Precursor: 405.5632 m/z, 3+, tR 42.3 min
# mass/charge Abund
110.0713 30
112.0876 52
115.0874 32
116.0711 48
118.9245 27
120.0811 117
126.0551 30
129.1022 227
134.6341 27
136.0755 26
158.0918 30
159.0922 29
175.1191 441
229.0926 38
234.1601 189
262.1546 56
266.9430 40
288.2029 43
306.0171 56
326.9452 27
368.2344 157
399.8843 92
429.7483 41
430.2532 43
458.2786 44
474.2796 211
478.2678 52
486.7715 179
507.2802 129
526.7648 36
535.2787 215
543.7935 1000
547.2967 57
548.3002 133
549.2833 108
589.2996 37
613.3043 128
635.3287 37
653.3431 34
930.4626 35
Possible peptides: {"KNNLRDWLR": "near certain"}
Modifications: none
Chemical formula: C53H87N19O14
Intensity explained: 58%
Cleavages seen: 7 of 8
Neutral mass: 1213.668 Da
Order not shown by the fragments: L4-R5
Peaks accounted for: 175.12 (y1+), 288.20 (y2+), 474.28 (y3+), 589.30 (y4+), 429.75 (y6++), 486.77 (y7++), 543.79 (y8++), 158.09 (y1-NH3+), 478.27 (y7-NH3++), 535.28 (y8-NH3++), 399.88 (p-NH3+++), 229.09 (int(NN)), 112.09 (imm R-NH3), 159.09 (imm W), 430.25 (y6++ 13C)

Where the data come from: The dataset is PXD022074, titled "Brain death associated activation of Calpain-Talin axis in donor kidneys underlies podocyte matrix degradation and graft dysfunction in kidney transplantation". Source organism: Homo sapiens. Sample conditions: run type: fraction series; material: kidney cortex biopsy, pooled; fraction: gel slice 22. Proteins were cut into peptides with trypsin. The instrument was Q Exactive HF.